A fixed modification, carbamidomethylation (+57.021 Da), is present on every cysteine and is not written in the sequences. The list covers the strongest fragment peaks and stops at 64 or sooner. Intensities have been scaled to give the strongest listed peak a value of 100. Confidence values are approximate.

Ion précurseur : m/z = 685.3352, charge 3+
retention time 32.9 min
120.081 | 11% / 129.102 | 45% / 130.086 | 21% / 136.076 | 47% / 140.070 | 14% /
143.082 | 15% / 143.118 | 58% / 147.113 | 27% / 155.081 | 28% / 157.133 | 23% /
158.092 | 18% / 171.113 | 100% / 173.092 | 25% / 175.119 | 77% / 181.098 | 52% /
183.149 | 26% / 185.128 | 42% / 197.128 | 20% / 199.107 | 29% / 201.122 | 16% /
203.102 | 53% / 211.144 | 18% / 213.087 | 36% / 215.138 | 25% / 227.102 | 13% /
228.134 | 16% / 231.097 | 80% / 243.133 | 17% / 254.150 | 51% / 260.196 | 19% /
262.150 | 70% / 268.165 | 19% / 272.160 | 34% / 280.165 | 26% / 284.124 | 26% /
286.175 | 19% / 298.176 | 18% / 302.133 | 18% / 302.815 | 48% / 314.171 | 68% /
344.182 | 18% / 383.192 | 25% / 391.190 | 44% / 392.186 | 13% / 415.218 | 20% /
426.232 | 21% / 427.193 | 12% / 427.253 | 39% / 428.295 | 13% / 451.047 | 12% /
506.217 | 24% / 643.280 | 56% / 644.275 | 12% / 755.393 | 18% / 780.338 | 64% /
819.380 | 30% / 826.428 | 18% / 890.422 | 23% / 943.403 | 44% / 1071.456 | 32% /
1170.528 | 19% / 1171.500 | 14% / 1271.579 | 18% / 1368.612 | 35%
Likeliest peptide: VATEIATPTVQYHHDESR
Probability: 99%
Precursor mass error: -1.3 ppm; Bonds covered: 13 of 17; Source protein: Lipoprotein (PMI0993, B4EVL7); Protein positions: 31-48; Observed mass: 2052.984 Da
Ions assigned:
- 136.076: Y immonium
- 143.118: a_2
- 155.081: int. AT-H2O
- 157.133: int. IA-CO
- 158.092: y_1-NH3
- 171.113: b_2
- 173.092: int. AT
- 175.119: y_1
- 181.098: int. TP-H2O
- 185.128: int. IA
- 199.107: int. TP
- 201.122: int. TV
- 203.102: int. TE-CO
- 213.087: int. TE-H2O
- 215.138: int. EI-CO
- 228.134: int. VQ
- 231.097: int. TE
- 243.133: int. EI
- 254.150: b_3-H2O
- 262.150: y_2
- 268.165: int. IAT-H2O
- 272.160: b_3
- 280.165: int. PTV-H2O
- 284.124: int. ATE-H2O
- 286.175: int. IAT
- 298.176: int. PTV
- 302.133: int. ATE
- 314.171: int. EIA
- 344.182: int. TEI
- 383.192: b_4-H2O
- 391.190: y_3
- 415.218: int. ATEI
- 426.232: int. PTVQ
- 506.217: y_4
- 643.280: y_5
- 780.338: y_6
- 943.403: y_7
- 1071.456: y_8
- 1170.528: y_9
- 1271.579: y_10
- 1368.612: y_11

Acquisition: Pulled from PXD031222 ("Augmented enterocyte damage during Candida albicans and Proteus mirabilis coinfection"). Organisms in this study: Candida albicans and Proteus mirabilis HI4320. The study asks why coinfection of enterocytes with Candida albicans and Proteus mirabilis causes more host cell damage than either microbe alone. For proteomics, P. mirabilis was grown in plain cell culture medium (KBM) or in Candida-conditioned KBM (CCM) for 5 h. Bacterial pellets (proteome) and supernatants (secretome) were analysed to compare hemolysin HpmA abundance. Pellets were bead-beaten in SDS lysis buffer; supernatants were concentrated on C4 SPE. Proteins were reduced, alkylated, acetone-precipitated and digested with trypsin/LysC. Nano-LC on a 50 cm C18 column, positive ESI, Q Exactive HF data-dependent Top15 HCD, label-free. Recorded for this sample: strain: HI4320; medium: KBM cell culture medium; treatment: none (unconditioned medium); time: 5 h. Proteolysis: trypsin. MS used: Q Exactive HF.